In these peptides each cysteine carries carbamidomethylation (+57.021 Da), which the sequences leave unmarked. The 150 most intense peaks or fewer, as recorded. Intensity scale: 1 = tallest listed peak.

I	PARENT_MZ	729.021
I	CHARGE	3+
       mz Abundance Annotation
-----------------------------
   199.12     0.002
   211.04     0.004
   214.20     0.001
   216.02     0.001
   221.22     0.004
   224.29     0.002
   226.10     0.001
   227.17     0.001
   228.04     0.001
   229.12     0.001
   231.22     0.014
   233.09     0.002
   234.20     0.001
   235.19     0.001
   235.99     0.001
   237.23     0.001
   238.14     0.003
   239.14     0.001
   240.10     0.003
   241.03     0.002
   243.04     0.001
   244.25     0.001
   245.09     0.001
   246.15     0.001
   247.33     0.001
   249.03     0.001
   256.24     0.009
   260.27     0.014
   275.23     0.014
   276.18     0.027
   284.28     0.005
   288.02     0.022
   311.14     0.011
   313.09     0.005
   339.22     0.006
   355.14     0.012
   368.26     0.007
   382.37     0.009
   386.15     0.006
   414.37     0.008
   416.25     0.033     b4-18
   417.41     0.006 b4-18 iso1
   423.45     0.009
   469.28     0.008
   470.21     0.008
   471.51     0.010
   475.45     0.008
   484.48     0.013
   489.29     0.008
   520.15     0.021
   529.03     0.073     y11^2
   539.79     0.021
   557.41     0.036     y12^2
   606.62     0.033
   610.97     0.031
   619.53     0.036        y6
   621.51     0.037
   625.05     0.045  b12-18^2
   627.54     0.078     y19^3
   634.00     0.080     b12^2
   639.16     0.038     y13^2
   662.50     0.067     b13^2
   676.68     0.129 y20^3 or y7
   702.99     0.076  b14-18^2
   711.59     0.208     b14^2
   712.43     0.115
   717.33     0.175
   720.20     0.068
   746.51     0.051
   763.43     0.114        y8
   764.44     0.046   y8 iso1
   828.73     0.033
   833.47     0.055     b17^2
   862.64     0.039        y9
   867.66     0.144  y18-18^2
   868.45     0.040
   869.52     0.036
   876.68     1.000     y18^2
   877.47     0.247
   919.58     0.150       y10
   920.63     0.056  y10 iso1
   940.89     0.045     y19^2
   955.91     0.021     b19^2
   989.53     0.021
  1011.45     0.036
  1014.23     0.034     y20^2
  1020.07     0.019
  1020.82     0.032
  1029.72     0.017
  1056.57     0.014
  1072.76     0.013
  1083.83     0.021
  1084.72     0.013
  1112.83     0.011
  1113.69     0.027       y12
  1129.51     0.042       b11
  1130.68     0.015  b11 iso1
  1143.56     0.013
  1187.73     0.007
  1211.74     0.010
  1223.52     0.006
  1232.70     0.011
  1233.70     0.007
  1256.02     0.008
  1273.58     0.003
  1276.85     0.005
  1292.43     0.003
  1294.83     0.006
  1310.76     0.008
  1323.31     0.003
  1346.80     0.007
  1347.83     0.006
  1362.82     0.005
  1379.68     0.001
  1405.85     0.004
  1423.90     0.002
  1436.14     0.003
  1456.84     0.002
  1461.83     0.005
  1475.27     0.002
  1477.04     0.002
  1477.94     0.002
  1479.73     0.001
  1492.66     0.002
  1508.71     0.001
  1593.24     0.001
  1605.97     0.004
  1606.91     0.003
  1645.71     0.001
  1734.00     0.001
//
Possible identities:
#1 GTFKPYGSAYGHGVSGVNMGAK (high, 98%)
PTMs: none
Formula: C97H145N27O29S
Intensity explained: 64%
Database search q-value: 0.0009
Organism: Staphylococcus aureus
Order taken from the database: G1-T2, P5-A9, S15-G16, N18-M19, G20-K22

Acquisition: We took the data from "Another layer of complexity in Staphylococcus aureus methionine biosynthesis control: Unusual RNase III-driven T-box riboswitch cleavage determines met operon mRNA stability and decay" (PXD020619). The biological material was derived from Staphylococcus aureus subsp. aureus str. Newman. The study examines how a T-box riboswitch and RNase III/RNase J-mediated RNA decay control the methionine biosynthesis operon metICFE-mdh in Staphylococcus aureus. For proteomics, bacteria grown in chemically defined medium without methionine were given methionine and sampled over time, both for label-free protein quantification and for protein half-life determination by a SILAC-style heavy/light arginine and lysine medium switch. Sample conditions: strain: Newman; material: cells; medium: chemically defined medium without methionine; treatment: methionine addition after methionine deprivation; dose: 10 mM methionine. Enzyme: trypsin. Fragment masses are of low resolution, good to about 0.5 m/z.